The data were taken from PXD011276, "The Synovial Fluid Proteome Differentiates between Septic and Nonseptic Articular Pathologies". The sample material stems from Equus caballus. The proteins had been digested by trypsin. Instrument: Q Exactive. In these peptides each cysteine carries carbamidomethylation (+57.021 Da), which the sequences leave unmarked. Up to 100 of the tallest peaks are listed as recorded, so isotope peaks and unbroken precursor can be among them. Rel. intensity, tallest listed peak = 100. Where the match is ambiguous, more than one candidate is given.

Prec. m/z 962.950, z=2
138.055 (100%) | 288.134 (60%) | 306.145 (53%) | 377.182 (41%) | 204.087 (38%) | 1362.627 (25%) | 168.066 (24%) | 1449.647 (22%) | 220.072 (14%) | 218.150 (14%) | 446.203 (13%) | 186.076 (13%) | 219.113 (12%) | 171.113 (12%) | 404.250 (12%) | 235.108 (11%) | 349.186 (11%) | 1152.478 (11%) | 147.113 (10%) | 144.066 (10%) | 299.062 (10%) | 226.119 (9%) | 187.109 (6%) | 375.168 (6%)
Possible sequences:
* ASFAVSPLNCDETESVAK - high, 90%
Modifications: only the fixed ones | Chemical formula: C81H129N21O31S | Monoisotopic mass: 1923.8884 Da | Bonds covered: 8 of 17 | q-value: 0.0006 | Protein match: Histidine-rich glycoprotein (hrg, A0A915VF08) | Residues: 18-35
Fragment annotation:
- 147.113: y1
- 171.113: int AV
- 187.109: int VS
- 218.150: y2
- 219.113: int FA
- 235.108: int SF
- 288.134: b3-18
- 306.145: b3
- 349.186: a4
- 377.182: b4
- 404.250: y4
- 1152.478: y10
- 1362.627: y12
- 1449.647: y13